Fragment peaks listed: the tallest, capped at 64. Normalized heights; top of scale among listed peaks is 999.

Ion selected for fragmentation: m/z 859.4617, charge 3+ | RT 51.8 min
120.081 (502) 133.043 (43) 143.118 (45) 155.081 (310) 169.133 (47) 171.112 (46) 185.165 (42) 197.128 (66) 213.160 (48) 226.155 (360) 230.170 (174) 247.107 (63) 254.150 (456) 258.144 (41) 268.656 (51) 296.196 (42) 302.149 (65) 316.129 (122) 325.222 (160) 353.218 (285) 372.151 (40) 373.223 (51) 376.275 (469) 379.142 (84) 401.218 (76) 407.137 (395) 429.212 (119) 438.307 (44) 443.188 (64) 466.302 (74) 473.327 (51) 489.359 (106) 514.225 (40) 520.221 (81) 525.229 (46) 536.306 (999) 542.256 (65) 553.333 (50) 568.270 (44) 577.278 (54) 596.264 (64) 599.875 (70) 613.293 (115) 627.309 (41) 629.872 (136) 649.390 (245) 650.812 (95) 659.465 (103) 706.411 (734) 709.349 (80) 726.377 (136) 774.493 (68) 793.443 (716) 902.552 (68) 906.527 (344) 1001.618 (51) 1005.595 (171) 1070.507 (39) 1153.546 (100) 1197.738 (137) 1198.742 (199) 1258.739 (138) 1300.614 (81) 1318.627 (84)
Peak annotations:
ion	m/z
imm(F)	120.08
imm(C(cam))	133.04
a2+	143.12
internal PG	155.08
b2+	171.11
internal VL-CO	185.17
internal VL	213.16
cleaved tag	230.17
internal PGV	254.15
internal LSG	258.14
y2++	268.66
internal FPG	302.15
internal PGVV	353.22
internal AGEN	372.15
y1+	376.28
internal FPGV	401.22
internal PGVVL	466.30
b6-NH3+	525.23
y2+	536.31
b6+	542.26
internal PGVVLS	553.33
b7-NH3+	596.26
b7+	613.29
y10++	629.87
y3+	649.39
y4+	706.41
b8-NH3+	709.35
b8+	726.38
y5+	793.44
y6+	906.53
y7+	1005.60
b12+	1070.51
b13-H2O+	1153.55
y10+	1258.74
b14-H2O+	1300.61
b14+	1318.63
Call: VAGENAAIGDTATFPGVVLSGIC(+57.02)K(+229.16)
Probability correct: 99%
Elemental formula: C110[13C]4H187N28[15N]O36S | Calculated monoisotopic mass: 2575.3519 Da | Mass error: +4.4 ppm | Observed mass: 2575.363 Da | Order taken from the database: V1-A2, G3-A6, G9-A12, T13-F14, P15-V17

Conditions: The sample was taken from Oceanidesulfovibrio marinus. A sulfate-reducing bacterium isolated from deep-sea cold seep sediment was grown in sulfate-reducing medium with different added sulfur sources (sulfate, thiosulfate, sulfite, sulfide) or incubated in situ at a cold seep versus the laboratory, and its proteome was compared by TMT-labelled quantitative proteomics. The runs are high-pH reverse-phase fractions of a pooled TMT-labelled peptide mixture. The sample: run type: fraction series; strain: CS1; material: cells. Proteolysis: trypsin. Data were collected with HCD fragmentation on Q Exactive Plus.